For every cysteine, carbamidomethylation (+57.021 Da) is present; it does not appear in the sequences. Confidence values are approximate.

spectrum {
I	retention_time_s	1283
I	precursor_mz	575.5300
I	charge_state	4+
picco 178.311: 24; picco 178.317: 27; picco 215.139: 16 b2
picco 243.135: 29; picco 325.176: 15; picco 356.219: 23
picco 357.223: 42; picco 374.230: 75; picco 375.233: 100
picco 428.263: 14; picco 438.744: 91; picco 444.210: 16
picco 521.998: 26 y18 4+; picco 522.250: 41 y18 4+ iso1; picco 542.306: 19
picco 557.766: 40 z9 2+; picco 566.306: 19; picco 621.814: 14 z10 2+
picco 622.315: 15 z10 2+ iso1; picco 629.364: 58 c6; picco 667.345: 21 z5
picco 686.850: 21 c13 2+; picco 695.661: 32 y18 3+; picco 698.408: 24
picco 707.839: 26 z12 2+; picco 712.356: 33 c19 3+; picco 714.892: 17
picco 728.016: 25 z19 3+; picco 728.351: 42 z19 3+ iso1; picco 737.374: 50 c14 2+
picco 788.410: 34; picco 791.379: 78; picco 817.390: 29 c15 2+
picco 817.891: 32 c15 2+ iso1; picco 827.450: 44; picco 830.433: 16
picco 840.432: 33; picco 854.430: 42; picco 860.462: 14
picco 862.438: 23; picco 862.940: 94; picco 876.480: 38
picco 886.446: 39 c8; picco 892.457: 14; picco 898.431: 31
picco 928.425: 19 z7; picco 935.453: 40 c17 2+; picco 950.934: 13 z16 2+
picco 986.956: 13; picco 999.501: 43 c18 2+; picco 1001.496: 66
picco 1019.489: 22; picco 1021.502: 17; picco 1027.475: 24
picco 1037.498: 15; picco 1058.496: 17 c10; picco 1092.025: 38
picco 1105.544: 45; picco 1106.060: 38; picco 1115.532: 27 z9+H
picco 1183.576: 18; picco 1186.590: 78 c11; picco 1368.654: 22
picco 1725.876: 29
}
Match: TLPATQCPDGKSVTCHVKHY
Reliability: 99%
Molecular formula: C98H155N29O31S2; Precursor error: +1.0 ppm; Explained intensity: 37%; Residues whose order the peaks leave open: P3-A4, T5-Q6, C7-P8, D9-G10, S12-V13, H16-V17

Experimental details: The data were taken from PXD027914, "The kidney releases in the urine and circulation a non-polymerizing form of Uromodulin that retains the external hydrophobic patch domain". Taxonomy: Homo sapiens. Sample details: method: Orbitrap Fusion Lumos, chymotrypsin digest, EThcD. Protease: chymotrypsin. The fragments were produced by EThcD.